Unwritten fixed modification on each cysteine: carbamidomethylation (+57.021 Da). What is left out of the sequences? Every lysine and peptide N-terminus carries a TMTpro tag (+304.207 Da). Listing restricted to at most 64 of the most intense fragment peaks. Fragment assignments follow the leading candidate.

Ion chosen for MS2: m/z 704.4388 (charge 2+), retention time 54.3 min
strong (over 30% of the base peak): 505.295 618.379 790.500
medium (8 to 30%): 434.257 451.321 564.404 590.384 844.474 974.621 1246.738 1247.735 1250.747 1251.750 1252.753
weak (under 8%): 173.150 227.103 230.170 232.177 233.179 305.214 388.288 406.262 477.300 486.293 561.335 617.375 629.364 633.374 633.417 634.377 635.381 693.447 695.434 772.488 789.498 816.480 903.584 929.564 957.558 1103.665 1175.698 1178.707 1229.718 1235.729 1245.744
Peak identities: 790.500 [y_4] | 618.379 [b_3] | 505.295 [b_2] | 434.257 [b_1] | 451.321 [y_1] | 564.404 [y_2] | 974.621 [y_6] | 590.384 [a_3] | 844.474 [b_5] | 903.584 [y_5] | 957.558 [b_6] | 305.214 [tag ion] | 477.300 [a_2] | 695.434 [precursor-H2O++] | 693.447 [y_3] | 406.262 [a_1] | 772.488 [y_4-H2O] | 227.103 [internal-PE] | 816.480 [a_5] | 929.564 [a_6]
Candidate: EALPELK - 70%; else EAIPELK - 20%

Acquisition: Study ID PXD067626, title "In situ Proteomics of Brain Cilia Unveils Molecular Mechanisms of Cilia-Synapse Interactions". The sample under study is from Mus musculus. Sample details: extract: streptavidin-enriched biotinylated proteins; fraction: fraction 5. Digestion enzyme: trypsin. Tandem mass spectra were obtained by HCD.